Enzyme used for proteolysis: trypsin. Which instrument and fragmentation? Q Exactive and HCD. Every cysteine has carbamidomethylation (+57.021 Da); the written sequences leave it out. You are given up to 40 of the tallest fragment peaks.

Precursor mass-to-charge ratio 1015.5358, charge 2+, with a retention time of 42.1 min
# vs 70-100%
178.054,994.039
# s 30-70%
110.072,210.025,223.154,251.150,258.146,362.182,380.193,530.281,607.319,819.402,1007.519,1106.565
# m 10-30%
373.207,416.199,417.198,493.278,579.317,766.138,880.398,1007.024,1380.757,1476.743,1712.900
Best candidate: HLEINPDHSIVETLRQ[+0.9840]K (confidence 80%)
Neutral mass: 2029.057 Da
Fragment ions:
| m/z | ion |
|---|---|
| 251.150 | b(2) |
| 380.193 | b(3) |
| 493.278 | b(4) |
| 607.319 | b(5) |
| 819.402 | b(7) |
| 258.146 | y(2)-H2O |
| 362.182 | b(3)-H2O |
| 223.154 | a(2) |
| 1007.024 | parent-NH3 2+ |
| 110.072 | immonium H |
| 1007.519 | parent-NH3 2+ 13C |